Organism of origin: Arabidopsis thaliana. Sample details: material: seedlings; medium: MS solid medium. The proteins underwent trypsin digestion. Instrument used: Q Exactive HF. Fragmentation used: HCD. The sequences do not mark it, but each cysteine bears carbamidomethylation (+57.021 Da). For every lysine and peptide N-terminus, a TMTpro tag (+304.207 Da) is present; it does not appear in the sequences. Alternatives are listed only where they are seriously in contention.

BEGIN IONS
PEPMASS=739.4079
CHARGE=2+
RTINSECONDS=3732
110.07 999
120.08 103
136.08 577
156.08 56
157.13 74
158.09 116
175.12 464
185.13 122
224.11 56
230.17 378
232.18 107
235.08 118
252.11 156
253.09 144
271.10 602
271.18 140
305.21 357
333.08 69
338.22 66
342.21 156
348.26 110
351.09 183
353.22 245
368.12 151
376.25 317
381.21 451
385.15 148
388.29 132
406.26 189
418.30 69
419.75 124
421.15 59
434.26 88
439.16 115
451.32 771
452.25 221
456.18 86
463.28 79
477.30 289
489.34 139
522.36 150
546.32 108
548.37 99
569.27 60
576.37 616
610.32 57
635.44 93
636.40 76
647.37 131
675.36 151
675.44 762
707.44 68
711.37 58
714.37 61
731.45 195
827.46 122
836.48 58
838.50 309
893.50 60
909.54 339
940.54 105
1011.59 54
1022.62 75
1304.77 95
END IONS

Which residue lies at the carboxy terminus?
The residue is aspartate (D).

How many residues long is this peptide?
Length: 11 residues.

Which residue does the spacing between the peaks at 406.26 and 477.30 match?
The gap is 71.04, which matches alanine (A), residue mass 71.04.

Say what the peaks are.
110.07  Imm-H
136.08  Imm-Y
157.13  internal AL-CO
185.13  internal AL
224.11  internal NH-CO
252.11  internal NH
253.09  y2-H2O
271.10  y2
305.21  whole tag
368.12  y3-NH3
385.15  y3
406.26  b1
439.16  y4-NH3
456.18  y4
477.30  b2
548.37  a3
569.27  y5
576.37  b3
675.44  b4
838.50  b5
909.54  b6
1022.62  b7

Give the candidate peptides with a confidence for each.
1. TAVVYALANHD: probable

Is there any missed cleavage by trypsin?
Missed sites: 0.